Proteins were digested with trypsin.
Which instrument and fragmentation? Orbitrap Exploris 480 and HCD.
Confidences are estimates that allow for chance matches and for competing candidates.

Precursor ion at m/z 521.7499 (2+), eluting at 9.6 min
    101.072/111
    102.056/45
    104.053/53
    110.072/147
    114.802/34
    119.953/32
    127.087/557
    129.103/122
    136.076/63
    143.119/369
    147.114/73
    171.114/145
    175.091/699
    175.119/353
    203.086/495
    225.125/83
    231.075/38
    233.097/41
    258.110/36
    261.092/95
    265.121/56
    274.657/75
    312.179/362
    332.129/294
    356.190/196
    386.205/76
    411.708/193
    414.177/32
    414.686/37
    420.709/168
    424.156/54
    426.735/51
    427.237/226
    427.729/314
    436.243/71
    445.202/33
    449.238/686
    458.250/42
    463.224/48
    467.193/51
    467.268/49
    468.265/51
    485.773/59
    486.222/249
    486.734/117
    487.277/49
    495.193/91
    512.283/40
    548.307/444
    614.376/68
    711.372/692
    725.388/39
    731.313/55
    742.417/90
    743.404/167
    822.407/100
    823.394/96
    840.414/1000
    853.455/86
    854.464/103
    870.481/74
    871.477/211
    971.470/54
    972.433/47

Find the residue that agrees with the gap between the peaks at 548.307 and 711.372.
Gap 163.065: tyrosine (Y), residue mass 163.063.

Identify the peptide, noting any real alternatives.
1. AMEYVHHR, 99%

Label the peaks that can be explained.
102.056,immonium E
104.053,immonium M
110.072,immonium H
136.076,immonium Y
175.091,a(2)
175.119,y(1)
203.086,b(2)
233.097,ME-CO internal
261.092,ME internal
274.657,y(4)++
312.179,y(2)
332.129,b(3)
356.190,y(5)++
411.708,y(6)-H2O++
420.709,y(6)++
424.156,MEY internal
449.238,y(3)
495.193,b(4)
548.307,y(4)
711.372,y(5)
822.407,y(6)-H2O
823.394,y(6)-NH3
840.414,y(6)

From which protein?
Cobalt-precorrin-5B C(1)-methyltransferase (cbiD, A0A1M6DKW5, Desulfofundulus thermosubterraneus), residues 326 to 333.

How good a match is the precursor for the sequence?
Compared with the calculated m/z (521.7480), the error amounts to +3.7 ppm.